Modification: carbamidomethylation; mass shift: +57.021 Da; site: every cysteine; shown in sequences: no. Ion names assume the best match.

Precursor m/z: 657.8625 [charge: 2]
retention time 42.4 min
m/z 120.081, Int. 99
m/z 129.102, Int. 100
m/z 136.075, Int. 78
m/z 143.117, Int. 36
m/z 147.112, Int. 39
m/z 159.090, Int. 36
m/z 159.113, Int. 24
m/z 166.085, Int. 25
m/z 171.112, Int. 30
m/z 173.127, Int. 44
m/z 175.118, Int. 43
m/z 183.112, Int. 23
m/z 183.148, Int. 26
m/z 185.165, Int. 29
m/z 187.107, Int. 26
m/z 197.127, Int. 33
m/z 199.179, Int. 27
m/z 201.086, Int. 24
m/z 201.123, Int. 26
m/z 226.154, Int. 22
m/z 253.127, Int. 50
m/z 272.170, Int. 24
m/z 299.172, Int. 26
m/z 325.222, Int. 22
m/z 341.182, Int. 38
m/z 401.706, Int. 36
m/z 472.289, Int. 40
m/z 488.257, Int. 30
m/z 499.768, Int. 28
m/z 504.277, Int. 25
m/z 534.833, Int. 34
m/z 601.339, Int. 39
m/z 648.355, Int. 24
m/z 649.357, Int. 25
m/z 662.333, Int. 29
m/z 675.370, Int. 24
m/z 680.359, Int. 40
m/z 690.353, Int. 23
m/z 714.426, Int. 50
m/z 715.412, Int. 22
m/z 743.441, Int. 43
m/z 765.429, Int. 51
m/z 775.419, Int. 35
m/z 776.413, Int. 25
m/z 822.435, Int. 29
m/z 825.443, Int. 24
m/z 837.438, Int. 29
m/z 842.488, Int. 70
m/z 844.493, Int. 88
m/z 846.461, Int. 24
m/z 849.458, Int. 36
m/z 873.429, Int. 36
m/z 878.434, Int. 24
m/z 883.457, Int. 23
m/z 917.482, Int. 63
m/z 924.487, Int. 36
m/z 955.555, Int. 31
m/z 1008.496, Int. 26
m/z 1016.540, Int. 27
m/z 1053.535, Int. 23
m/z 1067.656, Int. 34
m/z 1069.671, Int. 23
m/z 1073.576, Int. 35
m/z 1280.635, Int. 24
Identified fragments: 175.118 y1 +R | 662.333 y6 | 775.419 y7 +L | 846.461 y8 +A | 917.482 y9 +A | 1016.540 y10 +V | 1073.576 y11 +G | 299.172 b4 | 499.768 y10-18^2 | 649.357 parent-17^2
First choice: AAVGVAALAVEGMR
Confidence: 90%
Modified residues: none | Chemical formula: C56H99N17O17S | Calculated monoisotopic mass: 1313.7126 Da | Intensity explained: 15% | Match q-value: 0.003 | Observed mass: 1313.710 Da

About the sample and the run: Peptides were produced with trypsin as the protease. For these measurements the instrument was LTQ Orbitrap Elite and fragmentation was done by HCD.